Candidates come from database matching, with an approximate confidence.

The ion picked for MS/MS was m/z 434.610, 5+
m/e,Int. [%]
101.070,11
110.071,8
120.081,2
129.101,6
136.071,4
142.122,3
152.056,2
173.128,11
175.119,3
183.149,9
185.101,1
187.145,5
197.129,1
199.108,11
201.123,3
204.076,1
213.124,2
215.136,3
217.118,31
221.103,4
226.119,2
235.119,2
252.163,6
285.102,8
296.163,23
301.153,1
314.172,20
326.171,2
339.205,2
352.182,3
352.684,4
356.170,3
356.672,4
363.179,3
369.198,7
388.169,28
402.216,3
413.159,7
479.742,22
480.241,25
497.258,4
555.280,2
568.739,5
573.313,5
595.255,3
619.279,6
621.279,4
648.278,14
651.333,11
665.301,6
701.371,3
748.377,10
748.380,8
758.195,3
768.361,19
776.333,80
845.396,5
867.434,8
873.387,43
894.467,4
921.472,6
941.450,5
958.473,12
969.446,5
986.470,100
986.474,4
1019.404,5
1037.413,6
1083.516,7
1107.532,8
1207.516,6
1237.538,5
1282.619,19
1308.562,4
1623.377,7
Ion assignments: y1 = 175.119; y3 = 369.198; y3^2 = 185.101; y4 = 497.258; y6 = 651.333; y6^2 = 326.171; y7 = 748.380; y17^3 = 619.279; b2 = 215.136; b8 = 867.434; y18-NH3^2 = 969.446; b2-H2O = 197.129; b6-H2O^2 = 296.163; a2 = 187.145; imm. Q = 101.070; imm. H = 110.071
Matches:
  LTVASHEEMHNTAPPGQGHR [90%]
Mods: none
Formula: C90H141N31O30S
Monoisotopic mass: 2168.0181 Da
Cleavages seen: 8 of 19
Precursor neutral mass: 2168.014 Da
Order taken from the database: L1-T2, A4-E8, M9-A13, P15-G16, G18-H19

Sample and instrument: The sample was digested using trypsin.